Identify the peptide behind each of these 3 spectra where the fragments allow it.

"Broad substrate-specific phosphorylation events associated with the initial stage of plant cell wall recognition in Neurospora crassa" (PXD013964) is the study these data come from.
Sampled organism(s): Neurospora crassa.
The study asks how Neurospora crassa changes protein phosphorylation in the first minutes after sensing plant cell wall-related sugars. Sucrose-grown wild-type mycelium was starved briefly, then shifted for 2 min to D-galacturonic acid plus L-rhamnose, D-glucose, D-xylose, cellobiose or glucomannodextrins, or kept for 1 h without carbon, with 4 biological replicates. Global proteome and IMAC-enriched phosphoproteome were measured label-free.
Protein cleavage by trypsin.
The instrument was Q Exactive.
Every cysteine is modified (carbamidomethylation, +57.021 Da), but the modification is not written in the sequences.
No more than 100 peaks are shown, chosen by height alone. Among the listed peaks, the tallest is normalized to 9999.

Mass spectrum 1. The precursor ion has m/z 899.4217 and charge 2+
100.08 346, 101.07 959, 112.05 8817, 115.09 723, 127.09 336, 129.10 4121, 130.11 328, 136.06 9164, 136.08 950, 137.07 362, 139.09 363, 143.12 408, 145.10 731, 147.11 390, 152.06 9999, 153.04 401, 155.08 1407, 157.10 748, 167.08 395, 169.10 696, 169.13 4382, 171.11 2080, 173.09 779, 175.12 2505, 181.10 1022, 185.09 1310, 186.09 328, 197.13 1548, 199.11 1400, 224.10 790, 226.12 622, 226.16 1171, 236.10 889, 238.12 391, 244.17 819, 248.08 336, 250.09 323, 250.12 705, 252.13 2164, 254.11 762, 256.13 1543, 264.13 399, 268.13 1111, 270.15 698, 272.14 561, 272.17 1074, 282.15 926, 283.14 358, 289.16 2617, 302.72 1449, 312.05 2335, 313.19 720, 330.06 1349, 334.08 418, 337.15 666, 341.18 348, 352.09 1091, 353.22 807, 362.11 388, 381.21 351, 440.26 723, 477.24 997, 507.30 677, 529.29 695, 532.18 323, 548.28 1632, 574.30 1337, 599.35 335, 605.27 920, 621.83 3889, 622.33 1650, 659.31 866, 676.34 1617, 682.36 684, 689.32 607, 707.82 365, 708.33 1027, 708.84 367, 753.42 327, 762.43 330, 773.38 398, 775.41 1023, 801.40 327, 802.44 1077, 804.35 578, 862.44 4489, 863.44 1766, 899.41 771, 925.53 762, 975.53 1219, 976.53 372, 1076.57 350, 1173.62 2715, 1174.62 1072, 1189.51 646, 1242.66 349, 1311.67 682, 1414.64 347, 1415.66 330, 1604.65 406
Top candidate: ATTPSS[Phospho]PTISVQASTNR
Confidence: very likely
Alternatives: ATT[Phospho]PSSPTISVQASTNR (long shot)
These differ only in where the modification sits.
Error: -1.0 ppm
Protein: 6-phosphofructo-2-kinase (NCU01728, V5INJ7)
Protein's organism: Neurospora crassa
Neutral mass: 1796.829 Da
Stretches of unproven order: A1-T2, T3-S6, S14-T15
Matched peaks (best match):
101.07	imm. Q
145.10	a2
155.08	b2-H2O
173.09	b2
175.12	y1
256.13	b3-H2O
272.14	y2-NH3
289.16	y2
334.08	internal PSS[Phospho]-H2O
352.09	internal PSS[Phospho]
477.24	y4
548.28	y5
621.83	y12-H3PO4^2
622.33	y12-H3PO4^2 M+1
659.31	y6-NH3
676.34	y6
775.41	y7
862.44	y8
863.44	y8 M+1
975.53	y9
976.53	y9 M+1
1076.57	y10
1173.62	y11
1174.62	y11 M+1
1242.66	y12-H3PO4

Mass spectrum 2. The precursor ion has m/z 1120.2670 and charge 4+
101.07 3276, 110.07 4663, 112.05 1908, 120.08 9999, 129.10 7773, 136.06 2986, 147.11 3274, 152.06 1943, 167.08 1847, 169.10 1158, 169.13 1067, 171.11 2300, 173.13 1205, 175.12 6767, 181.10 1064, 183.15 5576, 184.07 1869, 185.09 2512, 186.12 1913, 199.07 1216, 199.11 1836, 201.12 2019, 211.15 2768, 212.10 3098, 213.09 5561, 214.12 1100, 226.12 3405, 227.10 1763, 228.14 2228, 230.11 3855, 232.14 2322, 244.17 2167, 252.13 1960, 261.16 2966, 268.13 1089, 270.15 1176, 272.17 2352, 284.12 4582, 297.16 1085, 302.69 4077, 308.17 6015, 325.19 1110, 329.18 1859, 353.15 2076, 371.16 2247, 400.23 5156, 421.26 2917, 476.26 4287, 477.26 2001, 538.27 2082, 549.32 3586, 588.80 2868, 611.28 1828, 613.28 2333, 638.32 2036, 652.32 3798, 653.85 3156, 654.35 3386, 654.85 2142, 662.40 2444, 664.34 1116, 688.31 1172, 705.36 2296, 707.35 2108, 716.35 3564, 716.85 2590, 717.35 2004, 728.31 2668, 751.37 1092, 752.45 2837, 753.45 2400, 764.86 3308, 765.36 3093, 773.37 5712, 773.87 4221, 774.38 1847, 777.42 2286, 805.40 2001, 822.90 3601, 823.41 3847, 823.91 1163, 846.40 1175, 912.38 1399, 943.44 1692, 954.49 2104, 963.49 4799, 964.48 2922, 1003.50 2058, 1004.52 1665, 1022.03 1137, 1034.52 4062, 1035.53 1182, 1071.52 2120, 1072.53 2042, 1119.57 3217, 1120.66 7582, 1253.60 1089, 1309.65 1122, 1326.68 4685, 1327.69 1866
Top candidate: LGHLQLDADAAS[Phospho]EQNVLPDASLEDTTPST[Phospho]PQFSHLDQLNK via the M+2 peak
Confidence: likely
Alternatives: LGHLQLDADAAS[Phospho]EQNVLPDASLEDTT[Phospho]PSTPQFSHLDQLNK via the M+2 peak (long shot)
These differ only in where the modification sits.
Protein: Inclusion body clearance protein iml2 (iml2, Q7SA06)
Protein's organism: Neurospora crassa
Neutral mass: 4477.039 Da (M+2 peak)
Matched peaks (best match):
101.07	imm. Q
110.07	imm. H
120.08	imm. F
129.10	y1-H2O
147.11	y1
171.11	b2
261.16	y2
284.12	internal PDA
308.17	b3
371.16	internal PDAS
421.26	b4
549.32	b5
613.28	internal PDASLE
652.32	b13-H3PO4^2
662.40	b6
705.36	y12-H3PO4^2
716.35	b14-H3PO4^2
716.85	b14-H3PO4^2 M+1
717.35	b14-H3PO4^2 M+2
773.37	b15-H3PO4^2
773.87	b15-H3PO4^2 M+1
774.38	b15-H3PO4^2 M+2
777.42	b7
822.90	b16-H3PO4^2
823.41	b16-H3PO4^2 M+1
823.91	b16-H3PO4^2 M+2
846.40	y14^2
954.49	y8
963.49	b9
1034.52	b10
1035.53	b10 M+1
1309.65	y11-NH3
1326.68	y11
1327.69	y11 M+1

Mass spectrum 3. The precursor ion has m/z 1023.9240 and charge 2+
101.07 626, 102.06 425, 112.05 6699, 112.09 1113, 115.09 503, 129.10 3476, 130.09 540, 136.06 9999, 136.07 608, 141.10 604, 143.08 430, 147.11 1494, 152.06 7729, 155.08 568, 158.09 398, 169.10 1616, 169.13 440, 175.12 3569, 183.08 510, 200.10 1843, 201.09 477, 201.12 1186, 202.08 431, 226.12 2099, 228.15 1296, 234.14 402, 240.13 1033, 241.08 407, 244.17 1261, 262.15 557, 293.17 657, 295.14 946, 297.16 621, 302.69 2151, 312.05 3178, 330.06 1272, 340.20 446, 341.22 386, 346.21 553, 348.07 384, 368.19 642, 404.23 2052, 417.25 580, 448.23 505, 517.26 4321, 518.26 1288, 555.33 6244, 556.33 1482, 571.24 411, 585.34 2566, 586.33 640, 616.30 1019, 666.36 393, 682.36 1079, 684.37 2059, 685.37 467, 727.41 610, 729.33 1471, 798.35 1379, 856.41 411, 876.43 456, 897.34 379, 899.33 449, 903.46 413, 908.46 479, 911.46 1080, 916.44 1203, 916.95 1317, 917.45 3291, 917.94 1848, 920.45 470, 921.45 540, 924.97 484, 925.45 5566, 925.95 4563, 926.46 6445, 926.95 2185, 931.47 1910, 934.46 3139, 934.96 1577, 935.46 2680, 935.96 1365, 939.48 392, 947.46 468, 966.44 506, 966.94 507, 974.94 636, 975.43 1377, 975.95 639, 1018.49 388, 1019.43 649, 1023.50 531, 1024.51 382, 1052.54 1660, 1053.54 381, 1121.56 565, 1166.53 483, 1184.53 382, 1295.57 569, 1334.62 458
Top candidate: RAGYS[Phospho]PDS[Phospho]PVGDEPPVSR via the M+1 peak
Confidence: near certain
Protein: J domain-containing protein (NCU05199, V5IMV3)
Protein's organism: Neurospora crassa
Neutral mass: 2045.833 Da (M+1 peak)
Stretches of unproven order: R1-A2, G3-Y4, S5-S8, P9-V10, G11-D12, P14-V16
Matched peaks:
102.06	imm. E
112.09	imm. R-NH3
136.07	imm. Y
158.09	y1-NH3
175.12	y1
228.15	b2
262.15	y2
448.23	b4
517.26	b5-H3PO4
518.26	b5-H3PO4 M+1
555.33	y5
556.33	y5 M+1
666.36	y6-H2O
684.37	y6
685.37	y6 M+1
729.33	b7-H3PO4
856.41	y8
1052.54	y10
1053.54	y10 M+1
1121.56	y11-H3PO4